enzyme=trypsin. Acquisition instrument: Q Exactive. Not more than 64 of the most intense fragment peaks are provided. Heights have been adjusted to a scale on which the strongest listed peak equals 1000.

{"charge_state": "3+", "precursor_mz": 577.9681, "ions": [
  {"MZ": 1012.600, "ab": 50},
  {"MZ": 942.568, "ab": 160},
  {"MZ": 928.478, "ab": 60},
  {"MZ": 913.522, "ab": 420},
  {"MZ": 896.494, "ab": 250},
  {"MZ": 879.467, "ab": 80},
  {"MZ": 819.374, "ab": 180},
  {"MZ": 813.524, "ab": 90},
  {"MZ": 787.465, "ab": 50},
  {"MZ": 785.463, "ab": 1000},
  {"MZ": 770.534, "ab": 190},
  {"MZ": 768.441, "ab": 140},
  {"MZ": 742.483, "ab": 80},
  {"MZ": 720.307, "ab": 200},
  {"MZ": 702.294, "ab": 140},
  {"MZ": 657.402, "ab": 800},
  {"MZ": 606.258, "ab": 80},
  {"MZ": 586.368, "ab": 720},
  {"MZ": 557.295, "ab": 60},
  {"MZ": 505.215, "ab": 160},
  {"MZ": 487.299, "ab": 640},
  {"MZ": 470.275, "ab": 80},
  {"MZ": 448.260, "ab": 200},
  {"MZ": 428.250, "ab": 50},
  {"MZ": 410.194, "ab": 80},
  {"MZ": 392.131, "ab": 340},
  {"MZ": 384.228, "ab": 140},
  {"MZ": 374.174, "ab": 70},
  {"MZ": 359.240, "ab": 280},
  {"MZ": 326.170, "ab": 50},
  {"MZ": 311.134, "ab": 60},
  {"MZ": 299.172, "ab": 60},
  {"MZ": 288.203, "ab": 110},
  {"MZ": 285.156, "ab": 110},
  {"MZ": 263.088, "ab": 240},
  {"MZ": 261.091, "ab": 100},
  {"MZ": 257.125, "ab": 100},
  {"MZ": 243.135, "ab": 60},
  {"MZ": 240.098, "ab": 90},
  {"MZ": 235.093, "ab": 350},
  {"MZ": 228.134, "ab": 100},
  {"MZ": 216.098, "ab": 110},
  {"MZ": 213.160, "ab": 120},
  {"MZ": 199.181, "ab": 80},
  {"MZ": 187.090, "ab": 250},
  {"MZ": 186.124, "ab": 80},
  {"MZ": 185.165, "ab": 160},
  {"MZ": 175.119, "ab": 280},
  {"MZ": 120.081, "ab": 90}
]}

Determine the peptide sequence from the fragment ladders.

The 3+ precursor ion, m/z 577.9681, has neutral mass 1730.882 Da.

With water plus a proton (19.018) as the starting point, the y ladder from the C-terminus reads:
y1 175.119: +156.101 = R
y2 288.203: +113.084 = L/I
y3 359.240: +71.037 = A
y4 487.299: +128.059 = Q
y5 586.368: +99.069 = V
y6 657.402: +71.034 = A
y7 785.463: +128.061 = Q
y8 913.522: +128.059 = Q
Last y ion to whole peptide (MH+): 818.37 = an unresolved gap

b series (read from the N-terminus; start 1.007, a proton):
b2 263.088: +262.081 = a gap, perhaps D + F, or D + M(+15.99), or M + M
b3 392.131: +129.043 = E
b4 505.215: +113.084 = L/I
b5 606.258: +101.043 = T
b6 720.307: +114.049 = N
b7 819.374: +99.067 = V

Result: [gap 262.081]ELTNVQQAVQALR, incomplete where a mass is shown. Each L may be isoleucine.

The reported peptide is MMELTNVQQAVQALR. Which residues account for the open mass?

262.081 = MM (calculated 262.081)
The peptide's calculated mass is 1730.881 Da.

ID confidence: firm
Peak identities:
175.119 y_1
216.098 internal TN
228.134 internal VQ
235.093 a_2
243.135 internal EL
257.125 internal QQ
261.091 internal ME
263.088 b_2
288.203 y_2
299.172 internal QAV
359.240 y_3
374.174 internal MEL
392.131 b_3
428.250 internal LTNV
470.275 y_4-17
487.299 y_4
505.215 b_4
586.368 y_5
606.258 b_5
657.402 y_6
702.294 b_6-18
720.307 b_6
768.441 y_7-17
785.463 y_7
819.374 b_7
896.494 y_8-17
913.522 y_8